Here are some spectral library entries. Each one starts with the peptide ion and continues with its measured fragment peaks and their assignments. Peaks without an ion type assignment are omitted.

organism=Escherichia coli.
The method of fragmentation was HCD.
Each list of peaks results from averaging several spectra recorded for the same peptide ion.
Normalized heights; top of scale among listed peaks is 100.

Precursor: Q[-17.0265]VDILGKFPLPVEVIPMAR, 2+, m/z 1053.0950
175.120 6 y1
186.125 9 internal GK
245.130 1 internal FP
246.157 1 y2
299.208 10 internal LGK
326.136 4 b3
326.171 1 internal PVE
333.193 2 internal GKF
411.224 34 a4
425.241 1 internal PVEV
439.219 47 b4
446.276 4 internal LGKF
457.224 3 y4-NH3
474.249 21 y4
486.310 1 internal KFPL
506.290 4 y9++
524.310 2 a5
552.303 19 b5
587.334 5 y5
609.324 10 b6
611.354 1 y11++
684.889 3 y12++
686.403 5 y6
737.420 2 b7
748.937 3 y13++
777.448 5 y14++
815.445 4 y7
833.990 3 y15++
856.493 6 b16-NH3++
866.477 13 b8-H2O
884.488 31 b8
890.536 2 y16++
914.511 1 y8
1011.565 32 y9
1044.086 1 precursor-H2O++
1066.630 1 a10
1094.628 5 b10
1124.650 5 y10
1221.703 100 y11
1368.772 47 y12
1496.866 4 y13
1518.851 1 b14
1553.888 16 y14
1631.941 2 b15
1666.972 3 y15
Match probability: 99%

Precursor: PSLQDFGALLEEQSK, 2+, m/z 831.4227
120.081 25 Imm-F
129.102 22 y1-H2O
130.087 9 y1-NH3
147.113 18 y1
157.097 53 a2
167.081 80 b2-H2O
173.128 25 internal SL-CO
185.092 100 b2
201.123 22 internal SL
215.139 18 internal LE-CO
216.098 7 internal QS
234.145 43 y2
243.133 11 internal LE
244.092 20 internal QD
258.108 7 internal EQ
280.165 69 b3-H2O
298.176 43 b3
329.181 9 internal SLQ
344.193 22 y3-H2O
345.177 23 y3-NH3
357.177 20 internal LQD
362.203 31 y3
398.239 18 a4
408.223 7 b4-H2O
426.234 52 b4
444.209 6 internal SLQD
473.233 17 y4-H2O
491.246 54 y4
523.250 13 b5-H2O
541.262 59 b5
602.277 8 y5-H2O
620.288 54 y5
660.336 7 a6
670.318 7 b6-H2O
688.329 12 b6
733.373 55 y6
816.388 16 b8
846.457 41 y7
917.490 25 y8
929.471 15 b9
974.515 99 y9
1121.583 66 y10
1236.610 89 y11
1347.640 30 y12-NH3
1364.673 31 y12
1477.744 12 y13
1564.784 21 y14
Match probability: 99%

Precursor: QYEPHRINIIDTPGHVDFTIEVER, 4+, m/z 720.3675
264.135 21 a2
274.120 13 b2-H2O
275.102 10 b2-NH3
292.132 13 b2
397.685 8 b6-NH3++
403.163 15 b3-H2O
403.231 12 y3
421.172 10 b3
506.238 6 internal PGHVD
510.757 7 b8-H2O++
511.249 31 b8-NH3++
532.275 17 y4
567.295 7 b9-H2O++
567.792 19 b9-NH3++
576.299 32 b9++
615.331 7 y21++++
615.579 8 y21++++ 13C
622.820 14 y10++
645.360 19 y5
651.328 7 y11++
681.354 15 b11-H2O++
681.851 21 b11-NH3++
699.857 28 y12++
715.872 25 precursor-H2O++++
716.118 53 precursor-NH3++++
716.366 52 precursor-NH3++++ 13C
731.879 7 b12-H2O++
732.372 13 b12-NH3++
746.407 28 y6
750.381 26 y13++
807.895 9 y14++
808.914 25 b14-H2O++
809.413 29 b14-NH3++
820.102 30 y21+++
863.122 10 y22+++
864.438 13 y15++
877.945 6 b15-NH3++
893.477 41 y7
1008.503 100 y8
1021.491 7 b8-NH3
1107.573 52 y9
1134.571 15 b9-NH3
1301.656 8 y11
1398.708 9 y12
Match probability: 99%